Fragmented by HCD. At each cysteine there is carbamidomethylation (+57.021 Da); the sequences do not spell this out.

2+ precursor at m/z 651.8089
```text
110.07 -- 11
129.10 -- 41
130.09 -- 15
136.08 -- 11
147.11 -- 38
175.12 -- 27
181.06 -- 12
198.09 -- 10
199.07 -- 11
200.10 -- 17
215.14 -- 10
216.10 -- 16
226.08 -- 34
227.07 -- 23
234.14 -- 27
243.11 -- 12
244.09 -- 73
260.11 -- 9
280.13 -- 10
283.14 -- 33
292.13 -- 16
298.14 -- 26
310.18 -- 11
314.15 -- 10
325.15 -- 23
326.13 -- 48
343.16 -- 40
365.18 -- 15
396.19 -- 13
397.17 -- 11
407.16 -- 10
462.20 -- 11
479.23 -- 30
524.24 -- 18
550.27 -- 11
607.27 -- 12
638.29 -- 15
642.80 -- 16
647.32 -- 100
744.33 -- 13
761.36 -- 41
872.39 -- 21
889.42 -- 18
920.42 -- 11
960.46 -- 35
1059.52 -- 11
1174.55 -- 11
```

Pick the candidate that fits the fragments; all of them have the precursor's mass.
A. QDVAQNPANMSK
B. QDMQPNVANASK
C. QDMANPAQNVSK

Best fit: A
The b and y ions that match come to 13 for A, 5 for B and 5 for C.

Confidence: 99%
Annotated peaks: 147.11 y1 +K; 234.14 y2 +S; 365.18 y3 +M; 479.23 y4 +N; 550.27 y5 +A; 647.32 y6 +P; 761.36 y7 +N; 889.42 y8 +Q; 960.46 y9 +A; 1059.52 y10 +V; 1174.55 y11 +D; 244.09 b2 +QD; 343.16 b3 +V; 129.10 y1-H2O; 130.09 y1-NH3; 462.20 y4-NH3; 744.33 y7-NH3; 872.39 y8-NH3; 226.08 b2-H2O; 227.07 b2-NH3; 325.15 b3-H2O; 326.13 b3-NH3; 396.19 b4-H2O; 397.17 b4-NH3; 524.24 b5-H2O; 638.29 b6-H2O; 920.42 b9-H2O; 216.10 a2; 642.80 parent-H2O^2+; 200.10 AQ internal; 243.11 QN internal; 283.14 NPA internal; 314.15 AQN internal